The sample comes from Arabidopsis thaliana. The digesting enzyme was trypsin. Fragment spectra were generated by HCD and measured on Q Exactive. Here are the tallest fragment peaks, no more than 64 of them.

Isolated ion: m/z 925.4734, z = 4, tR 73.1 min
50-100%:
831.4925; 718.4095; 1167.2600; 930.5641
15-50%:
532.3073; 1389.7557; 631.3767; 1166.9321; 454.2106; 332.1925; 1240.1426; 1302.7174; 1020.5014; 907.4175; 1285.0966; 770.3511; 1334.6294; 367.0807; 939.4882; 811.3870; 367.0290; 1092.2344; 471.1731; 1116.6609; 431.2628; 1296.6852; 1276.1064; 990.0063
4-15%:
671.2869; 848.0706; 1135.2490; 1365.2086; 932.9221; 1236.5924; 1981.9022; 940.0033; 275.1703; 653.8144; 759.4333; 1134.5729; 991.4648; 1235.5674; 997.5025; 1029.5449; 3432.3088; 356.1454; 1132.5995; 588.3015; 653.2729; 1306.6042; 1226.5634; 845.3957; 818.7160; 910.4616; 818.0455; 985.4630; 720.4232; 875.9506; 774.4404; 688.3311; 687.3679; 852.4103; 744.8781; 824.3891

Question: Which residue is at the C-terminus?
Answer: Lysine, i.e. K.

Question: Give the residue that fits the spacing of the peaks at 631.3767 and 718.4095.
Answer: Gap of 87.0328 observed, consistent with residue mass 87.0320 for serine (S).

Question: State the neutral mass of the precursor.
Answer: The m/z less the proton mass (1.00728), all multiplied by 4, is 3697.864 Da.

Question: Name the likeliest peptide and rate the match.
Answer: VTPEEDSLVHISQASLDC[+57.0215]TVKSGESVVLSVTVGGAK
Est. probability: 99%
Also possible: none close

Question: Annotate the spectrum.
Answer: 275.1703 -> y3, 332.1925 -> y4, 356.1454 -> internal PEE, 431.2628 -> y5, 471.1731 -> internal PEED, 532.3073 -> y6, 631.3767 -> y7, 653.2729 -> b6-H2O, 671.2869 -> b6, 718.4095 -> y8, 744.8781 -> b14-H2O++, 759.4333 -> y16++, 818.7160 -> b23+++, 831.4925 -> y9, 910.4616 -> y27+++, 930.5641 -> y10, 939.4882 -> y19++, 991.4648 -> b18++, 1116.6609 -> y12, 1132.5995 -> y23++, 1134.5729 -> y33+++, 1166.9321 -> y34+++, 1167.2600 -> y34+++ isotope, 1240.1426 -> y25++, 1296.6852 -> y26++, 1302.7174 -> y14, 1365.2086 -> y27++, 1389.7557 -> y15, 1981.9022 -> b18